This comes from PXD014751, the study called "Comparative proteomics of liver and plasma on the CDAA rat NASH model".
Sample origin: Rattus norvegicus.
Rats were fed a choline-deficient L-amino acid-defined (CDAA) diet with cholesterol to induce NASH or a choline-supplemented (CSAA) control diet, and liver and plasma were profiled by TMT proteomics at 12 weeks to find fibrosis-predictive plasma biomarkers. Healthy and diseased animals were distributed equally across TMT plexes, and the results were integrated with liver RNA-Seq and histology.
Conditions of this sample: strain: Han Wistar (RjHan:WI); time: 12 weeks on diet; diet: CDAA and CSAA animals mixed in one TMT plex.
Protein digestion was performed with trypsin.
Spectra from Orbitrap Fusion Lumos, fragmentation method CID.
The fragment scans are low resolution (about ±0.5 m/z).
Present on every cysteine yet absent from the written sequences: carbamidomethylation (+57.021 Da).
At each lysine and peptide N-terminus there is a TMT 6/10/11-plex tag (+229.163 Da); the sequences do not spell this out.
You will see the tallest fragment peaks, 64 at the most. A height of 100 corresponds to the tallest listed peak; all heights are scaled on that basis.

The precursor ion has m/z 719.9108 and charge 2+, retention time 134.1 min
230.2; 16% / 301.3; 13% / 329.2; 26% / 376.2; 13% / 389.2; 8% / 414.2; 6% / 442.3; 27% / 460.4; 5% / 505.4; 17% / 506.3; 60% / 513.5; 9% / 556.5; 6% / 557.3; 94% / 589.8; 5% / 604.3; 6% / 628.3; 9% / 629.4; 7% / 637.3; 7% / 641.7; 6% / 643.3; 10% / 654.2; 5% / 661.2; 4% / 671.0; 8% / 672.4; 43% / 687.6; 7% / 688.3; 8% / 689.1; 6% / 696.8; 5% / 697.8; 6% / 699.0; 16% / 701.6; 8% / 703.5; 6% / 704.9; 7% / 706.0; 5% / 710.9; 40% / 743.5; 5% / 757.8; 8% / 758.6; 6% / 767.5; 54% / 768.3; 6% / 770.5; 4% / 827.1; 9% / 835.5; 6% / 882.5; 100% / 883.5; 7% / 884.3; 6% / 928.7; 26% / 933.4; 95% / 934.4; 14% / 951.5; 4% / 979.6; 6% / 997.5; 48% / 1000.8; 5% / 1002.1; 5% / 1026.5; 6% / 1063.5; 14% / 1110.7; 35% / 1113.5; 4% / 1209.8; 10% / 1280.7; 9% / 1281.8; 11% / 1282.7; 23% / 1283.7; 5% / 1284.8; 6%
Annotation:
  376.2 y1 +K
  505.4 y2 +E
  604.3 y3 +V
  767.5 y4 +Y
  882.5 y5 +D
  997.5 y6 +N[Deamidated]
  1110.7 y7 +I
  329.2 b1 +V
  442.3 b2 +I
  557.3 b3 +N[Deamidated]
  672.4 b4 +D
  835.5 b5 +Y
  1063.5 b7 +VE
  979.6 y6-H2O
  301.3 a1
  710.9 precursor-H2O²⁺
  768.3 y4 13C
  883.5 y5 13C
Putative peptide: VIN[Deamidated]DYVEK, probability 0.99
Modifications: deamidation on N3
Molecular formula: C60[13C]8H109N11[15N]2O20
Theoretical neutral mass: 1437.8121 Da
Explained intensity: 52%
Bonds covered: 7 of 7
Observed mass: 1437.807 Da